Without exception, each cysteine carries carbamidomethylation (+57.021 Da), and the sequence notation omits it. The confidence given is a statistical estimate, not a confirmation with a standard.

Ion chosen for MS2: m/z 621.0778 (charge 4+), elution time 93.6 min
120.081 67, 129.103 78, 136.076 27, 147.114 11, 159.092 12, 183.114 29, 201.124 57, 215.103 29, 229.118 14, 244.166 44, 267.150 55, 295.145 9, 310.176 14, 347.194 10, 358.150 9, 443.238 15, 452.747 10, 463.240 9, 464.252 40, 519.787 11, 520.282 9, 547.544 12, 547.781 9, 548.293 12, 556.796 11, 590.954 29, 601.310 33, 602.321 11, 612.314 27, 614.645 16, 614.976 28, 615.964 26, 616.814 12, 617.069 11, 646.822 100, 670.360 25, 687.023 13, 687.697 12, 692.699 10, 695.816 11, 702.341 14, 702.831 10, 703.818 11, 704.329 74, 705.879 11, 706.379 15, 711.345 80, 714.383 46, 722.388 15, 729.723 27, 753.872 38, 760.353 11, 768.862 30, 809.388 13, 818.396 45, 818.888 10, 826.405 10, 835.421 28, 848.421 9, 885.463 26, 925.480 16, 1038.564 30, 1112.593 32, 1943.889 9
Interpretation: FFKGNKYWAVQGQNVLHGYPK (prob. 0.99)
Share of listed intensity explained: 39%
Bonds covered: 10 of 20
Protein match: Interstitial collagenase (MMP1, P03956)
Location: 342-362
Taxon: Homo sapiens
Precursor neutral mass: 2480.282 Da
Order not shown by the fragments: G4-Y7, V10-Q11, G12-L16, G18-Y19
Interpreted peaks:
120.081 67 "imm(F)", 129.103 78 "y1-H2O", 136.076 27 "imm(Y)", 147.114 11 "y1", 159.092 12 "imm(W)", 183.114 29 "?", 201.124 57 "?", 215.103 29 "?", 229.118 14 "?", 244.166 44 "y2", 267.150 55 "a2", 295.145 9 "b2", 310.176 14 "?", 347.194 10 "?", 358.150 9 "internal HGY", 443.238 15 "b7++", 452.747 10 "?", 463.240 9 "b4-NH3", 464.252 40 "y4", 519.787 11 "?", 520.282 9 "?", 547.544 12 "y19++++", 547.781 9 "?", 548.293 12 "?", 556.796 11 "y10++", 590.954 29 "?", 601.310 33 "y5", 602.321 11 "?", 612.314 27 "?", 614.645 16 "?", 614.976 28 "?", 615.964 26 "?", 616.814 12 "precursor-NH3++++", 617.069 11 "precursor-NH3++++ M+1", 646.822 100 "?", 670.360 25 "y12++", 687.023 13 "y18+++", 687.697 12 "?", 692.699 10 "?", 695.816 11 "?", 702.341 14 "?", 702.831 10 "?", 703.818 11 "?", 704.329 74 "?", 705.879 11 "y13++", 706.379 15 "y13++ M+1", 711.345 80 "?", 714.383 46 "?", 722.388 15 "?", 729.723 27 "y19+++", 753.872 38 "?", 760.353 11 "?", 768.862 30 "?", 809.388 13 "?", 818.396 45 "?", 818.888 10 "?", 826.405 10 "b14-NH3++", 835.421 28 "?", 848.421 9 "?", 885.463 26 "b7", 925.480 16 "?", 1038.564 30 "?", 1112.593 32 "y10", 1943.889 9 "?"

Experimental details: Species: Homo sapiens. The sample: strain: MDA-MB-231 parental; material: conditioned medium (secretome); treatment: hypoxia (1% oxygen); time: 24 h; medium: serum-free DMEM; method: label-free. Digest: trypsin. Fragmentation = HCD.